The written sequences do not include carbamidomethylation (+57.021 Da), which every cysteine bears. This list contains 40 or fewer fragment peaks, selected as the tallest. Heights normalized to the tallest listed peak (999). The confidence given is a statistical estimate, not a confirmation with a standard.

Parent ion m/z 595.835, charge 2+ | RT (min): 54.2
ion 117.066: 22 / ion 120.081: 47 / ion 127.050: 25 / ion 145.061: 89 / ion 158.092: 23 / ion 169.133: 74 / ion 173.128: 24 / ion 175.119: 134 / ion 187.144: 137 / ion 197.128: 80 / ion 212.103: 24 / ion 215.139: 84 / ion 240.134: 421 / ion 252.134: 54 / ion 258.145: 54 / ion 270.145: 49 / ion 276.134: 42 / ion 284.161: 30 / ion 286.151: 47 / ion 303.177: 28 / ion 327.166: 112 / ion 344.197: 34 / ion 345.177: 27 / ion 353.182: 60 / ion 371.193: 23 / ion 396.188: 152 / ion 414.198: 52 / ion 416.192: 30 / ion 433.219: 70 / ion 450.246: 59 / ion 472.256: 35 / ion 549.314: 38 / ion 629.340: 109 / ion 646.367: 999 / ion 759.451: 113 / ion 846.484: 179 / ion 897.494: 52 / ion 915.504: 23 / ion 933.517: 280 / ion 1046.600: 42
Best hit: (+43.01)-TLSSIPVFQR
Chance of being right: 99%
Competing matches: n/a
Monoisotopic mass: 1189.6455 Da | Intensity explained: 81% | Backbone bonds with an ion: 9 of 9 | Measured neutral mass: 1189.655 Da
What each peak is: {"117.066": "a1", "120.081": "imm. F", "145.061": "b1", "158.092": "y1-NH3", "169.133": "internal-PV-CO", "175.119": "y1", "197.128": "internal-PV", "240.134": "b2-H2O", "258.145": "b2", "276.134": "internal-FQ", "286.151": "y2-NH3", "303.177": "y2", "327.166": "b3-H2O", "344.197": "internal-PVF", "345.177": "b3", "414.198": "b4-H2O", "433.219": "y3-NH3", "450.246": "y3", "472.256": "internal-PVFQ", "549.314": "y4", "629.340": "y5-NH3", "646.367": "y5", "759.451": "y6", "846.484": "y7", "915.504": "y8-H2O", "933.517": "y8", "1046.600": "y9"}

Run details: The sample derives from Homo sapiens. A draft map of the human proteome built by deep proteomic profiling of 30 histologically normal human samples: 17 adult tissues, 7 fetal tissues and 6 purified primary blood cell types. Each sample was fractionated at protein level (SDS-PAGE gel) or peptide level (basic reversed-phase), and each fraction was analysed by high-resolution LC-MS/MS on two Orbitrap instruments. Conditions of this sample: clinical group: histologically normal; time: adult; material: CD4+ T cells; extract: basic reversed-phase peptide fractionation; method: basic reversed-phase fractionation, LTQ Orbitrap Velos; fraction: 13. Fragmentation method: HCD.